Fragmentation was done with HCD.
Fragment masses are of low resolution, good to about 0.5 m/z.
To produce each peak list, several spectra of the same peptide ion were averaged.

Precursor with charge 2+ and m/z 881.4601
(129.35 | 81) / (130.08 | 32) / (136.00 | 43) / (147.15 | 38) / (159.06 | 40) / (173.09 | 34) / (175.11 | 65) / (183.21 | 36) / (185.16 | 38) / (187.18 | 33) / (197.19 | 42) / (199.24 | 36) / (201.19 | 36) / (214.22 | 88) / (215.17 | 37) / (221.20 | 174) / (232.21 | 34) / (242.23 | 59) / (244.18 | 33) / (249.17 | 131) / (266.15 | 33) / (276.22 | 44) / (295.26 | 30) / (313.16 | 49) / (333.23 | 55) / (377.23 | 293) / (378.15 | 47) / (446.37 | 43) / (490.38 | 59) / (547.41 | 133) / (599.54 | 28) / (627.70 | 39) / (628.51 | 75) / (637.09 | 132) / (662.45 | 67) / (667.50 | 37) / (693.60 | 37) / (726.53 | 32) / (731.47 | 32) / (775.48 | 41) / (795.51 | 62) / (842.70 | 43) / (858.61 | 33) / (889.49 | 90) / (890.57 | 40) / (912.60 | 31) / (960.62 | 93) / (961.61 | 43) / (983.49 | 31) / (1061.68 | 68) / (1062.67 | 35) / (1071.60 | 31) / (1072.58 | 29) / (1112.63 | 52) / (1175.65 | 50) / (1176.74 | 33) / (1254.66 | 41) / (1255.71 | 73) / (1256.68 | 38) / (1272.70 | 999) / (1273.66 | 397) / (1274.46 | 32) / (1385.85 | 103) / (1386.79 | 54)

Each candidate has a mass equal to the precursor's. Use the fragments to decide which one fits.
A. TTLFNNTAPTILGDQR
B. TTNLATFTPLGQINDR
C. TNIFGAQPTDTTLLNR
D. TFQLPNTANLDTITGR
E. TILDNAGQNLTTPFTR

D
Series b and y, matched ions: 4 for A, 2 for B, 1 for C, 18 for D and 4 for E.

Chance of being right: 0.99
Interpreted peaks: y1 (175.11); y2-18 (214.22); a2 (221.20); y2 (232.21); b2 (249.17); y3 (333.23); b3 (377.23); b3 isotope (378.15); y4 (446.37); b4 (490.38); y5 (547.41); y12^2 (637.09); y6 (662.45); y13^2 (693.60); y7 (775.48); y8 (889.49); y8 isotope (890.57); y9 (960.62); y9 isotope (961.61); y10 (1061.68); y10 isotope (1062.67); y11 (1175.65); y11 isotope (1176.74); y12-18 (1254.66); y12-17 (1255.71); y12-17 isotope (1256.68); y12 (1272.70); y12 isotope (1273.66); y13 (1385.85); y13 isotope (1386.79)